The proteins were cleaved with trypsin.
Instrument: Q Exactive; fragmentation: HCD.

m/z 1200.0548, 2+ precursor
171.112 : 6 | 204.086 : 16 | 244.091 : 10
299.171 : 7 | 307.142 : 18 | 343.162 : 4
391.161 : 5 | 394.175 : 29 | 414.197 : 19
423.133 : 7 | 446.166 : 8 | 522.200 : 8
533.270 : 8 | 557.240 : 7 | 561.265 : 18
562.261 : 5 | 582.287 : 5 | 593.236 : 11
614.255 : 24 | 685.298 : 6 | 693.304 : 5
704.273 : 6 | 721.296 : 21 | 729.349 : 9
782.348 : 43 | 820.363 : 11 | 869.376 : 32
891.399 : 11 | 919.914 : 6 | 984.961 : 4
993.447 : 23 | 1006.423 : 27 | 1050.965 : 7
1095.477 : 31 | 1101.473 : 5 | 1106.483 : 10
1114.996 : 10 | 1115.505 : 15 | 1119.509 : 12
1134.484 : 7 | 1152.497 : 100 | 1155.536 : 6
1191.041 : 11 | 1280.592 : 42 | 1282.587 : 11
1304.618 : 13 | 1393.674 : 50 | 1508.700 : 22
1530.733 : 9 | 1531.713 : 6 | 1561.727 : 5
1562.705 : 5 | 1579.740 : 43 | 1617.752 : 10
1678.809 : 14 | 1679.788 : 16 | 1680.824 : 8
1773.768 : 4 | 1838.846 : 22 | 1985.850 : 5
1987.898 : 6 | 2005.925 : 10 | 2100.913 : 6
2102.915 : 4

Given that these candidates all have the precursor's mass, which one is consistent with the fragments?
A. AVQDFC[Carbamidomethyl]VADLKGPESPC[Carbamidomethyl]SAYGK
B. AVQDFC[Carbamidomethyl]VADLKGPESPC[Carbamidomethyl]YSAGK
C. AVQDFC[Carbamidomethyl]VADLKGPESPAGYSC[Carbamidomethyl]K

C
b and y ions with a match: 28 for A, 28 for B and 33 for C.

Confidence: confident, 99%
Assignments:
ion	m/z
b2	171.112
internal-QD	244.091
b3	299.171
y2	307.142
internal-VQD	343.162
internal-QDF	391.161
y3	394.175
b4	414.197
internal-DFC[Carbamidomethyl]	423.133
internal-C[Carbamidomethyl]VAD	446.166
internal-DFC[Carbamidomethyl]V	522.200
a5	533.270
y4	557.240
b5	561.265
y5	614.255
y6	685.298
a6	693.304
b6-NH3	704.273
b6	721.296
y7	782.348
b7	820.363
y8	869.376
b8	891.399
y17++	919.914
y18++	993.447
b9	1006.423
y19++	1050.965
y10	1095.477
y20-NH3++	1106.483
y20++	1114.996
y20++ isotope	1115.505
b10	1119.509
y11-H2O	1134.484
y11	1152.497
y21-H2O++	1155.536
parent-H2O++	1191.041
y12	1280.592
b12	1304.618
y13	1393.674
y14	1508.700
b14	1530.733
y15-H2O	1561.727
y15-NH3	1562.705
y15	1579.740
b15	1617.752
y16	1678.809
y17	1838.846
b19-H2O	1987.898
b19	2005.925
y19	2100.913